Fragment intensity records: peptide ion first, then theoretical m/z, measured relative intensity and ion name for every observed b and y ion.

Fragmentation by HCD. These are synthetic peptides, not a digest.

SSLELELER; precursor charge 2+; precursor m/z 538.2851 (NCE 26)
175.071:25 = b2
175.119:8 = y1
288.155:12 = b3
304.162:10 = y2
417.198:19 = b4
417.246:19 = y3
451.253:30 = y7^2
494.769:3 = y8^2
530.282:5 = b5
546.288:53 = y4
659.372:100 = y5
788.415:88 = y6
901.499:34 = y7
988.531:2 = y8

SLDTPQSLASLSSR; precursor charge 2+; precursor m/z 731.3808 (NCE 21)
175.119:8 = y1
201.123:19 = b2
262.151:4 = y2
316.150:16 = b3
349.183:18 = y3
417.198:59 = b4
462.267:7 = y4
523.285:86 = y10^2
549.299:22 = y5
573.809:23 = y11^2
620.336:32 = y6
631.323:10 = y12^2
642.309:4 = b6
733.420:8 = y7
820.452:14 = y8
842.425:11 = b8
913.463:8 = b9
948.511:4 = y9
1000.495:5 = b10
1045.564:100 = y10
1113.579:6 = b11
1146.611:12 = y11
1261.638:20 = y12

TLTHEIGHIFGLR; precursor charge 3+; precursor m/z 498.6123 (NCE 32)
175.119:14 = y1
215.139:30 = b2
288.203:2 = y2
303.192:3 = y5^2
316.187:3 = b3
345.224:24 = y3
371.722:10 = y6^2
400.232:8 = y7^2
445.230:21 = b8^2
453.246:5 = b4
456.774:6 = y8^2
492.293:100 = y4
501.772:2 = b9^2
521.296:12 = y9^2
582.288:7 = b5
589.825:35 = y10^2
605.377:44 = y5
640.349:39 = y11^2
695.372:3 = b6
696.891:2 = y12^2
742.436:7 = y6
752.394:12 = b7
799.457:23 = y7
889.453:6 = b8
912.541:20 = y8
1041.584:21 = y9

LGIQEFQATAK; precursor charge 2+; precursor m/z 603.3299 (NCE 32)
147.113:14 = y1
171.113:31 = b2
218.150:18 = y2
284.197:17 = b3
319.198:28 = y3
333.184:5 = y6^2
390.235:40 = y4
412.255:8 = b4
461.735:11 = y8^2
518.293:30 = y5
665.362:67 = y6
794.404:100 = y7
816.425:1 = b7
922.463:86 = y8
1035.547:8 = y9
1092.568:35 = y10

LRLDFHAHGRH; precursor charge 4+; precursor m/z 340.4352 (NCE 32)
156.077:28 = y1
185.103:16 = y3^2
238.790:14 = y6^3
249.655:3 = b4^2
253.633:25 = y4^2
270.192:31 = b2
287.812:10 = y7^3
289.151:50 = y5^2
312.178:4 = y2
323.190:1 = b5^2
357.681:38 = y6^2
369.199:74 = y3
383.277:6 = b3
391.719:3 = b6^2
415.883:5 = y10^3
431.215:6 = y7^2
488.728:4 = y8^2
498.303:100 = b4
506.258:38 = y4
577.295:35 = y5
645.372:13 = b5
714.354:1 = y6
853.468:1 = b7

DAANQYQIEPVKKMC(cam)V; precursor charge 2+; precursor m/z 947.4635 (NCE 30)
187.071:26 = b2
258.108:23 = b3
278.117:37 = y2
372.151:29 = b4
409.157:14 = y3
500.210:40 = b5
537.252:49 = y4
663.273:29 = b6
665.347:43 = y5
697.862:9 = y11^2
761.891:9 = y12^2
764.416:6 = y6
791.332:14 = b7
808.909:14 = b14^2
818.913:17 = y13^2
854.431:14 = y14^2
861.469:100 = y7
888.924:6 = b15^2
889.950:14 = y15^2
904.416:14 = b8
990.511:34 = y8
1033.458:9 = b9
1103.595:26 = y9
1231.654:17 = y10
1394.717:17 = y11

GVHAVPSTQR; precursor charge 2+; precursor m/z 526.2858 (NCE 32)
157.097:1 = b2
175.119:5 = y1
294.156:38 = b3
365.193:45 = b4
439.230:2 = b9^2
448.241:68 = y8^2
464.262:24 = b5
491.257:2 = y4
588.310:100 = y5
687.378:40 = y6
758.416:58 = y7
895.474:5 = y8